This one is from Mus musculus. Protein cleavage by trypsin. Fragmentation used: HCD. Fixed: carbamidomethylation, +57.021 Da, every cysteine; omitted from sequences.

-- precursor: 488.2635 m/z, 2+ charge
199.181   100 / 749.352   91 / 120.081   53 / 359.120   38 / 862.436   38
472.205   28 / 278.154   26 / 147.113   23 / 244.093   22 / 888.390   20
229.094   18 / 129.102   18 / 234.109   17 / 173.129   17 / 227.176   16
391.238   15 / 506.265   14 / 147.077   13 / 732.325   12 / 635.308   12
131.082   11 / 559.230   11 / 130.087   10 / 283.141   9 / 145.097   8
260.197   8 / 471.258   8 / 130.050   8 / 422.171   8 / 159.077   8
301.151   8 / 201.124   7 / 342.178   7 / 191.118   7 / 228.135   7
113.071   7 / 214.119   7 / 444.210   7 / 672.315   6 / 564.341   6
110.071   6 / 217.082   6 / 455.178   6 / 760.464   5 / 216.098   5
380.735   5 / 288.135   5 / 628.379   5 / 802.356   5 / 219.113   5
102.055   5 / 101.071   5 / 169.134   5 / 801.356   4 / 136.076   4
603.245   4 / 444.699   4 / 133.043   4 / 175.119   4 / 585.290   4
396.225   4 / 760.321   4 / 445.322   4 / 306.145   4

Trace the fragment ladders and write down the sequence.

The precursor sits at m/z 488.2635 with charge 2+, so the neutral mass is 974.512 Da.

y series, reading in from the C-terminus, initial value water plus a proton (19.018):
y1 147.113: +128.095 = K
y2 278.154: +131.041 = M
y3 391.238: +113.084 = L/I
y4 506.265: +115.027 = D
y5 635.308: +129.043 = E
y6 749.352: +114.044 = N
y7 862.436: +113.084 = L/I
Intact peptide (MH+) less the final y ion: 113.08 = L/I

The b ions, taken from the N-terminus, build up from a proton (1.007):
b2 227.176: +226.169 = possibly L/I + L/I
b(n) 585.290: +358.114 = a gap (residues unknown)
What remains between the final b ion and the whole peptide (MH+, less water)? 372.22 = a gap (residues unknown)

The peptide comes out as LLNEDIMK, calculated mass 974.511 Da. These steps cannot tell L from I.

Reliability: very high, 99%
Fragment matches:
- a2, 199.181
- y6, 749.352
- int(NED), 359.120
- y7, 862.436
- int(LNED), 472.205
- y2, 278.154
- y1, 147.113
- int(NE), 244.093
- y1-H2O, 129.102
- b2, 227.176
- y3, 391.238
- y4, 506.265
- y6-NH3, 732.325
- y5, 635.308
- y1-NH3, 130.087
- int(LN), 228.135
- int(NE-CO), 216.098
- immonium E, 102.055
- b5, 585.290